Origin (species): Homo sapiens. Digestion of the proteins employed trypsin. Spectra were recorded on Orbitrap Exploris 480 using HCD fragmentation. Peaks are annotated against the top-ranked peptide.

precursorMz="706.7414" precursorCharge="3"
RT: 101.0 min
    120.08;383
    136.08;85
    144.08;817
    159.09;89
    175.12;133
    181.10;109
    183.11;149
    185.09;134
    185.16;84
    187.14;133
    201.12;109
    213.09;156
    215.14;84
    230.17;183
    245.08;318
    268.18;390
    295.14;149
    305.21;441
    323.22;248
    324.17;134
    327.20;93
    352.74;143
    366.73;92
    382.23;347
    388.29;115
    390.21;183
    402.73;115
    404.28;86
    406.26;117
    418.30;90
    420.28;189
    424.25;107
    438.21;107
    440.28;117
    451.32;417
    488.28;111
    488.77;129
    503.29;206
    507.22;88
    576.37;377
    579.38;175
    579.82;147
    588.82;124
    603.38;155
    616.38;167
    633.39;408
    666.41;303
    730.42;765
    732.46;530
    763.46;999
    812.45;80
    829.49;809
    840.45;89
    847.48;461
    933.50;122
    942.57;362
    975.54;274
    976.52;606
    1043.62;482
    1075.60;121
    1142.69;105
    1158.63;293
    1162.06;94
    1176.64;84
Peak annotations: 175.12 y1 +R | 390.21 y3 +TN | 503.29 y4 +L | 616.38 y5 +I | 730.42 y6 +N | 829.49 y7 +V | 942.57 y8 +I | 1043.62 y9 +T | 1142.69 y10 +V | 406.26 b1 +(tmtpro)-T | 576.37 b2 +K(ac) | 633.39 b3 +G | 732.46 b4 +V | 366.73 b4²⁺ | 847.48 b5 +D | 424.25 b5²⁺ | 976.52 b6 +E | 488.77 b6²⁺ | 1075.60 b7 +V | 1176.64 b8 +T | 588.82 b8²⁺ | 812.45 y7-NH3 | 1158.63 b8-H2O | 579.82 b8-H2O²⁺ | 183.11 internal VT-H2O | 187.14 internal TI-CO | 201.12 internal VT | 215.14 internal TI | 245.08 internal DE | 327.20 internal K(ac)GV | 305.21 whole tag
Shortlist:
1. (tmtpro)-TK(ac)GVDEVTIVNILTNR, highly likely, 90%
Modifications: a TMTpro tag on the N-terminus and acetylation on K2; Molecular formula: C86[13C]7H161N23[15N]2O30; Precursor mass error: +0.3 ppm; Bond coverage: 14 of 15; Protein match: Annexin A2 (ANXA2, P07355); Location: 48-63; Species: Homo sapiens; Observed mass: 2117.202 Da; Order taken from the database: T14-N15